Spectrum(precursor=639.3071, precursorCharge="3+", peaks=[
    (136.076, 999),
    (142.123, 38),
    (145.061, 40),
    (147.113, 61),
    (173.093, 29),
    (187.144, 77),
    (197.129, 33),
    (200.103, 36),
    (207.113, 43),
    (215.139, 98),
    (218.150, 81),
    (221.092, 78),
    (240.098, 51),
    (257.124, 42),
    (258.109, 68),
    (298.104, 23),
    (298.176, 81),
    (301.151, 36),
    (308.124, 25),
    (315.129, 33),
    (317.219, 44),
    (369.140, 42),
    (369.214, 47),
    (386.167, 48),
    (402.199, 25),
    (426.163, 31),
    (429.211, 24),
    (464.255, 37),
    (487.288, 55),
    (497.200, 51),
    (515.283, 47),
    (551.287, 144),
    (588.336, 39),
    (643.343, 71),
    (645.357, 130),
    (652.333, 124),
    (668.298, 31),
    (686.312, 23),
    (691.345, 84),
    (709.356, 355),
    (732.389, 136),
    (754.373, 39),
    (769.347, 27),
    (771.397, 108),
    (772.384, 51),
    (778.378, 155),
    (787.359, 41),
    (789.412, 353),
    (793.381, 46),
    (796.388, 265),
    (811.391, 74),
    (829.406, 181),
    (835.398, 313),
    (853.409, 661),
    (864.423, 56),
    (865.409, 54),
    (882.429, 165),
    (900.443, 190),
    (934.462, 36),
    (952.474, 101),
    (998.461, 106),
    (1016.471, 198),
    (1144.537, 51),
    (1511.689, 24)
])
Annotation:
136.076  imm Y
145.061  int(GS)
147.113  y1
173.093  int(TA)
187.144  a2
197.129  b2-H2O
200.103  int(AQ)
215.139  b2
218.150  y2
221.092  int(YG)
240.098  int(QE-H2O)
257.124  int(QQ)
258.109  int(QE)
298.176  b3-H2O
301.151  int(TAQ)
308.124  int(YGS)
315.129  int(QEG)
317.219  y3
369.214  b4-H2O
386.167  int(QQE)
402.199  int(TTAQ)
429.211  int(TAQQ)
464.255  y4
487.288  a5
515.283  b5
551.287  y5
588.336  y6-CH4SO
643.343  b6
645.357  y7-CH4SO
652.333  y6
691.345  y7-H2O
709.356  y7
732.389  y8-CH4SO
754.373  b7-H2O
772.384  b7
778.378  y8-H2O
789.412  y9-CH4SO
796.388  y8
811.391  b8-H2O
829.406  b8
835.398  y9-H2O
853.409  y9
882.429  b9-H2O
900.443  b9
952.474  y10-CH4SO
998.461  y10-H2O
1016.471  y10
1144.537  y12
1511.689  y15-H2O
Best match: LTTAQQEGAYGSGTSM(ox)VAK, 99%
Precursor mass error: +0.1 ppm
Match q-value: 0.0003
Protein match: PDGLE domain-containing protein (NCAV_0486, A0A2K5APZ8)
Neutral mass: 1914.899 Da

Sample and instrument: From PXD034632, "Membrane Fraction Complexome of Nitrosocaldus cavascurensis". organism=Candidatus Nitrosocaldus cavascurensis. Experimental condition: material: cell membrane fraction; medium: freshwater medium with 1 mM ammonium chloride and 1 mM pyruvate; setting: bioreactor batch culture at 68 °C, pH 7.0; extract: n-dodecyl-beta-D-maltoside solubilized membrane proteins, blue-native PAGE gel bands. Proteins were cut into peptides with trypsin. These spectra were measured on Q Exactive HF. The software merged each recognised isotope cluster into one peak at charge 1.